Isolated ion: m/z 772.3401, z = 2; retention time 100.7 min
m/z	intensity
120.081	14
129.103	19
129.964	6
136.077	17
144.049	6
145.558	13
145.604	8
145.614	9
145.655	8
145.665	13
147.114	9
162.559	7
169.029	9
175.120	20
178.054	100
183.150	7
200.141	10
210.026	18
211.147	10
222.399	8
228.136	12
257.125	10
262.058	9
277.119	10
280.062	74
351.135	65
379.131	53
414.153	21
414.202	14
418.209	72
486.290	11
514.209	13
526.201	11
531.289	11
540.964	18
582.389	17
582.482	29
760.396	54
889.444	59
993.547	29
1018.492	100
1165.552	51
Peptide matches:
* C[Trioxidation]QVFEETQIGGER, 85%
Monoisotopic mass: 1542.6620 Da
Precursor mass error: +2.3 ppm
Intensity explained: 59%
Bonds covered: 8 of 12
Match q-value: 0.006
Protein match: T-complex protein 1 subunit eta (CCT7, Q99832)
Residues: 345-357
Fragment annotation: y9 at 1018.492 | b2 at 280.062 | y4 at 418.209 | a3 at 351.135 | y8 at 889.444 | y7 at 760.396 | b3 at 379.131 | y10 at 1165.552 | y1 at 175.120 | imm F at 120.081 | int QV at 228.136 | y5 at 531.289 | b4 at 526.201 | int FE at 277.119 | int QV-CO at 200.141

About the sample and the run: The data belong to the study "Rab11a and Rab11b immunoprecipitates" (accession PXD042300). Sample source (organism): Homo sapiens. The peptides come from proteins digested with trypsin. Acquisition details: instrument Q Exactive HF, fragmentation HCD.